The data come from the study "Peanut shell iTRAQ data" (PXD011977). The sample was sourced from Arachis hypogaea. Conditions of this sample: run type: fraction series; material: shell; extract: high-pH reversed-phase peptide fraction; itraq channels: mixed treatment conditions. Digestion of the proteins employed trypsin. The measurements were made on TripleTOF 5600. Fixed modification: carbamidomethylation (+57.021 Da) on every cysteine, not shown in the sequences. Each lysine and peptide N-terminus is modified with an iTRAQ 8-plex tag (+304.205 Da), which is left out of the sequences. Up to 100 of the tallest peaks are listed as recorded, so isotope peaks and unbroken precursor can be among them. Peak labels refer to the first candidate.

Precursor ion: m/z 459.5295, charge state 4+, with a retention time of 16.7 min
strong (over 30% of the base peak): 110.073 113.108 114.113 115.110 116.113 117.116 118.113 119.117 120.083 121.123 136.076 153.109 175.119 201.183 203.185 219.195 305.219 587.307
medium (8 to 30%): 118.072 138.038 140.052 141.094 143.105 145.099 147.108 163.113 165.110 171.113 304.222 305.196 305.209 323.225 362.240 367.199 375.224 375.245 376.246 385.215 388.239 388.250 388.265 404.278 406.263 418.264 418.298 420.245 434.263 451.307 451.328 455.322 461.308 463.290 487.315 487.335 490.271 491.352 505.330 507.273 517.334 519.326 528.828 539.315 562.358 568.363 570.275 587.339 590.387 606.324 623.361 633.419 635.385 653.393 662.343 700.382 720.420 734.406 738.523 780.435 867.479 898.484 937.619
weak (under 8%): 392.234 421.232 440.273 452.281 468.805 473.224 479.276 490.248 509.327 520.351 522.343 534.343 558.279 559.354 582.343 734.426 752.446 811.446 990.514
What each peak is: 175.119 is y1 +R, 375.224 is y3 +SI, 490.248 is y4 +D, 587.307 is y5 +P, 700.382 is y6 +I, 898.484 is y8 +PT, 404.278 is b1 +V, 505.330 is b2 +T, 937.619 is b3 +K, 568.363 is b5++ +PT, 473.224 is y4-NH3, 570.275 is y5-NH3, 487.315 is b2-H2O, 509.327 is b4-NH3++, 559.354 is b5-H2O++, 305.209 is cleaved tag, 113.108 is tag reporter, 114.113 is tag reporter, 115.110 is tag reporter, 116.113 is tag reporter, 117.116 is tag reporter, 118.113 is tag reporter, 119.117 is tag reporter, 121.123 is tag reporter
Peptide: VTKPTIPDSIR [almost certain, 99%]
Modified residues: only the fixed ones | Chemical formula: C68[13C]14H143N21[15N]2O23 | Monoisotopic mass: 1834.1138 Da | Intensity explained: 38% | Backbone bonds with an ion: 8 of 10 | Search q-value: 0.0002 | Measured neutral mass: 1834.089 Da